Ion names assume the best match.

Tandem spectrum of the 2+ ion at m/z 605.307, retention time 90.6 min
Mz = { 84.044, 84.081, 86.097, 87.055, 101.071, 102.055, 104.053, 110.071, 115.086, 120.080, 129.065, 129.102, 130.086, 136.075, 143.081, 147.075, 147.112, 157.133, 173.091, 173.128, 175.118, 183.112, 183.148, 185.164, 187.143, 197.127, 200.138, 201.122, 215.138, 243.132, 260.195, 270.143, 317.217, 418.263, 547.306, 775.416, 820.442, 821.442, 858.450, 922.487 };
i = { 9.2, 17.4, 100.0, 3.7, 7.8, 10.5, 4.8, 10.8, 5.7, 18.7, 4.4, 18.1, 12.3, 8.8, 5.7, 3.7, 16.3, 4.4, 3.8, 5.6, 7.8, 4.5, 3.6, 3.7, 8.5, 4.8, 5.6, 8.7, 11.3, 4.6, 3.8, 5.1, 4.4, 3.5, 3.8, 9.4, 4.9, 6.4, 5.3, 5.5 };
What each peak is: L/I immonium at 86.097, y(1)-H2O at 129.102, K-NH3 immonium at 84.081, y(1) at 147.112, y(1)-NH3 at 130.086, int IE-CO at 215.138, E immonium at 102.055, y(7) at 775.416, E-H2O immonium at 84.044, int SL at 201.122, int SL-CO at 173.128, y(8)-CH4SO at 858.450, b(3)-H2O at 270.143, M immonium at 104.053, int IE at 243.132, int SL-H2O at 183.112, y(5) at 547.306, y(2) at 260.195, a(2) at 147.075, y(4) at 418.263
ID: SSLM[Oxidation]DIEASLK, 0.98
Calculated monoisotopic mass: 1208.5959 Da; Explained intensity: 67%; Measured neutral mass: 1208.599 Da

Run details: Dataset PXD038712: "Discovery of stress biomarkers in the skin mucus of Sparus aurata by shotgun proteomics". The sample was sourced from Sparus aurata. Conditions of this sample: material: skin mucus; treatment: hypoxia. Protein cleavage by trypsin. Spectrometer: Q Exactive.